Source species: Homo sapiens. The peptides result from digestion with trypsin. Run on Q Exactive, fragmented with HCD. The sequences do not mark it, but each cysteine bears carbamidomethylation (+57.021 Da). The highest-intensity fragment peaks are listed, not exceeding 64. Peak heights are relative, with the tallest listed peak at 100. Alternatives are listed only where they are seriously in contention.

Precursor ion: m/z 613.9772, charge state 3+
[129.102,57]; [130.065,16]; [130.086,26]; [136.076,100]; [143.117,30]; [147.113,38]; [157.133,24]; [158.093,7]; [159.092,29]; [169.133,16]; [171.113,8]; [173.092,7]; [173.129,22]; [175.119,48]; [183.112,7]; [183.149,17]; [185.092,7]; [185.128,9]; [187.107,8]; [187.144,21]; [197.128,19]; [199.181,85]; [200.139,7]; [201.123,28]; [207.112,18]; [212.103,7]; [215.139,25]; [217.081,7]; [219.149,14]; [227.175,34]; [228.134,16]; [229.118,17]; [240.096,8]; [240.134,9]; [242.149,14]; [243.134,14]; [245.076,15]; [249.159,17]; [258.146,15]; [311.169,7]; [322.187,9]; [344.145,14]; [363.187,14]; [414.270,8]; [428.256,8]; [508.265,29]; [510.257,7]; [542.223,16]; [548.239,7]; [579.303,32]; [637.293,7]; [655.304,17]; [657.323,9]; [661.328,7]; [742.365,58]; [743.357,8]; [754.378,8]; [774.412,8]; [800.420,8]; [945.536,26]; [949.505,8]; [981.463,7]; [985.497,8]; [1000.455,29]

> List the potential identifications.
SDTHTLVTSGVYAWFR
ID confidence: 90%
Close rivals: -

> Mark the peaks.
immonium Y = 136.08 | y1-17 = 158.09 | immonium W = 159.09 | y1 = 175.12 | y2 = 322.19 | y3 = 508.27 | b5 = 542.22 | y4 = 579.30 | b6-18 = 637.29 | b6 = 655.30 | y5 = 742.37 | b7 = 754.38 | b10-18 = 981.46 | y8 = 985.50

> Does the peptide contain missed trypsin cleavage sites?
None were missed.

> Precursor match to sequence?
The calculated m/z equals 613.9723; accordingly, the error equals +7.9 ppm.

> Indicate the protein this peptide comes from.
Protein-S-isoprenylcysteine O-methyltransferase (ICMT, O60725), residues 194 to 209.

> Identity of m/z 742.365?
Identity of m/z 742.365: y5 - the last 5 residues (YAWFR), charge 1+.